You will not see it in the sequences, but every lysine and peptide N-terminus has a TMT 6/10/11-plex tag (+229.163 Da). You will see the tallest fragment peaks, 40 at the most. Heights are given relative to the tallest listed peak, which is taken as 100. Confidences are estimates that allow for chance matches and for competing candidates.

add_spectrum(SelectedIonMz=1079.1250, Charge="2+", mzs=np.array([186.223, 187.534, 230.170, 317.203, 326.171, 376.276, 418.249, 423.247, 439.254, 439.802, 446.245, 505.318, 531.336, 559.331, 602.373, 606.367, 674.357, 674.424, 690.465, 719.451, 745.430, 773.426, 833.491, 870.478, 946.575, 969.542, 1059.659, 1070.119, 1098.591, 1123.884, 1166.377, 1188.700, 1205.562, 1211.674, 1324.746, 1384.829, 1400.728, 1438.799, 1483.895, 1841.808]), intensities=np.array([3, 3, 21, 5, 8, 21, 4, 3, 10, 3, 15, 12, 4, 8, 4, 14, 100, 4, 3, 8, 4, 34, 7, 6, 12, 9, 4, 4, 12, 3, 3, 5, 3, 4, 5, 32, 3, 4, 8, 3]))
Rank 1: SELDVPVEILNITEK (prob. 0.99)
Elemental formula: C91[13C]8H167N19[15N]2O31; Intensity explained: 91%; Cleavages seen: 14 of 14; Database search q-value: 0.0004; Precursor neutral mass: 2156.235 Da; Order taken from the database: none
What each peak is: y1 = 376.276, y2 = 505.318, y3 = 606.367, y4 = 719.451, y5 = 833.491, y6 = 946.575, y7 = 1059.659, y8 = 1188.700, y10 = 1384.829, y11 = 1483.895, b1 = 317.203, b2 = 446.245, b3 = 559.331, b4 = 674.357, b5 = 773.426, b6 = 870.478, b7 = 969.542, b8 = 1098.591, b9 = 1211.674, b10 = 1324.746, b11 = 1438.799, a2 = 418.249, a3 = 531.336, a5 = 745.430, p-H2O++ = 1070.119, int(PVE) = 326.171, int(PVEI) = 439.254, intact tag = 230.170

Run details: The biological source of the sample is Canis lupus familiaris. Sample details: strain: MDCK-II. Protease: trypsin. Mass spectrometer: Orbitrap Fusion Lumos.